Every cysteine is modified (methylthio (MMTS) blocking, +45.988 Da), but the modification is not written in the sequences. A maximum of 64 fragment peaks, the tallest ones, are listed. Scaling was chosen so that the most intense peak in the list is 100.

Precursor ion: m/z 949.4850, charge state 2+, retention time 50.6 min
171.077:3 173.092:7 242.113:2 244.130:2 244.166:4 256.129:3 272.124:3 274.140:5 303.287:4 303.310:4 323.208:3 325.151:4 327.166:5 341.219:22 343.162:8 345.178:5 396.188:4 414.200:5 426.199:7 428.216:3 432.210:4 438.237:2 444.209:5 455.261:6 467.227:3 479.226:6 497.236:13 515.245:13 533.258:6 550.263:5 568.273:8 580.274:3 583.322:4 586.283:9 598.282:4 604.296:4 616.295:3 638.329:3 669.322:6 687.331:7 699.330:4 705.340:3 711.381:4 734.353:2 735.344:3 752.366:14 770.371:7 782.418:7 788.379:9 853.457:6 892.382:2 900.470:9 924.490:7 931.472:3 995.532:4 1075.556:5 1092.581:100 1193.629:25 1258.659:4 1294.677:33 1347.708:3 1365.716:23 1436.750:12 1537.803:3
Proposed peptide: TATSTAATTPAAAAQQNPPK (0.99)
Modifications: none | Molecular formula: C79H132N24O30 | Calculated monoisotopic mass: 1896.9541 Da | Matched intensity: 70% | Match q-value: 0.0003 | Protein: F-box-like/WD repeat-containing protein TBL1X (Tbl1x, Q9QXE7) | Position in protein: 120-139 | Protein's organism: Mus musculus | Specificity: one end was not made by the enzyme
Ion assignments: 173.092: b2; 244.130: TAA internal; 244.166: y2; 256.129: b3-H2O; 274.140: b3; 323.208: y3-H2O; 341.219: y3; 343.162: b4-H2O; 345.178: TAAT internal; 438.237: y4-NH3; 444.209: b5-H2O; 455.261: y4; 515.245: b6-H2O; 533.258: b6; 583.322: y5; 586.283: b7-H2O; 604.296: b7; 687.331: b8-H2O; 705.340: b8; 711.381: y6; 782.418: y7; 788.379: b9-H2O; 853.457: y8; 924.490: y9; 995.532: y10; 1075.556: y11-NH3; 1092.581: y11; 1193.629: y12; 1294.677: y13; 1347.708: y14-H2O; 1365.716: y14; 1436.750: y15; 1537.803: y16

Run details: Sample origin: Mus musculus. The sample: strain: TSGFP trophoblast stem cell line; material: trophoblast stem cells; genotype: Tbl1x-3xFlag overexpression; treatment: PD0325901; dose: 3 µM; extract: anti-FLAG co-immunoprecipitation of nuclear extract, on-bead digest; method: Q Exactive HF. Cleaved with trypsin. Fragmentation by HCD.